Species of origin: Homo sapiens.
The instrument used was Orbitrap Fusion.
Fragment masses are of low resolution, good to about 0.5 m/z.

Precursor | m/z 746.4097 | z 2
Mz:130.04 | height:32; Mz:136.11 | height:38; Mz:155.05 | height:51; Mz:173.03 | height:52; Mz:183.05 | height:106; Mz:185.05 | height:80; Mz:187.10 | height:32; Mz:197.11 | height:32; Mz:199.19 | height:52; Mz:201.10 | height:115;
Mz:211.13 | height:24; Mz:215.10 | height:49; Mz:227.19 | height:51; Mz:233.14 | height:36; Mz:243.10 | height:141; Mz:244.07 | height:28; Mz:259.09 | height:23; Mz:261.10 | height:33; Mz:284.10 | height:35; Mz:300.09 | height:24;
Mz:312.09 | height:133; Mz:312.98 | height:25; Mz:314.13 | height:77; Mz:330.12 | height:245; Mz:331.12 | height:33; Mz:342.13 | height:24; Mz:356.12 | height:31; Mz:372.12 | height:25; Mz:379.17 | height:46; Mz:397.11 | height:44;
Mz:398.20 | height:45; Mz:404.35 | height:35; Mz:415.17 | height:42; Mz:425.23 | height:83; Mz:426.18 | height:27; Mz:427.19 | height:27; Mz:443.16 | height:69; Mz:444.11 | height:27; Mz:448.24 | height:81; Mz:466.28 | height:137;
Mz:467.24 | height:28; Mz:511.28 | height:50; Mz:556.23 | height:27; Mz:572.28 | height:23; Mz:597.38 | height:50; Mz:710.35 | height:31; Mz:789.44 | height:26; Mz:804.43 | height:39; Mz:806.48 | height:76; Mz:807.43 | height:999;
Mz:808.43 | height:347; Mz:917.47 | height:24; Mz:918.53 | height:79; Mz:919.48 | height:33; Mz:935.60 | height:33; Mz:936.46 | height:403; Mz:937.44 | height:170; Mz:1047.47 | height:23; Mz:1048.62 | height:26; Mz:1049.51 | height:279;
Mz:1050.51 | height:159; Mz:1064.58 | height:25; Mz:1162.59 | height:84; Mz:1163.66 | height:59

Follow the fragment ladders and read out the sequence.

Precursor record: m/z 746.4097 | charge 2+ | neutral mass 1490.805 Da.

With water plus a proton (19.018) as the starting point, the y ladder from the C-terminus reads:
y 185.05: +166.03 = an open gap
y 466.28: +281.23 = an open gap
y 597.38: +131.10 = M
y 710.35: +112.97 = L/I
y 807.43: +97.08 = P
y 936.46: +129.03 = E
y 1049.51: +113.05 = L/I
y 1162.59: +113.08 = L/I
The last y ion falls 329.22 short of MH+, which corresponds to an open gap

b series from the N-terminal end, starting value H+ (1.007):
b2 201.10: +200.09 = perhaps A + E, or L/I + S, or T + V (order unknown)
b3 330.12: +129.02 = E
b4 443.16: +113.04 = L/I
b5 556.23: +113.07 = L/I

Combined: [200.09]ELLEPLM[281.23][166.03]. These steps give only the mass of each gap. L stands for leucine or isoleucine, which have the same mass.

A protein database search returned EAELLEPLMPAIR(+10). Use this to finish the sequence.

- EA: calculated 200.080, observed 200.09
- PAI: calculated 281.174, observed 281.23
- R(+10): calculated 166.109, observed 166.03
Peptide mass: 1490.804 Da (calculated).

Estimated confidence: confident
Labelled peaks: 173.03 = a2+, 183.05 = b2-H2O+, 185.05 = y1+, 201.10 = b2+, 312.09 = b3-H2O+, 330.12 = b3+, 404.35 = y7++, 415.17 = a4+, 425.23 = b4-H2O+, 443.16 = b4+, 444.11 = b4+ isotope, 448.24 = y4-H2O+, 466.28 = y4+, 467.24 = y4+ isotope, 556.23 = b5+, 597.38 = y5+, 710.35 = y6+, 789.44 = y7-H2O+, 807.43 = y7+, 808.43 = y7+ isotope, 918.53 = y8-H2O+, 936.46 = y8+, 937.44 = y8+ isotope, 1049.51 = y9+, 1050.51 = y9+ isotope, 1162.59 = y10+, 1163.66 = y10+ isotope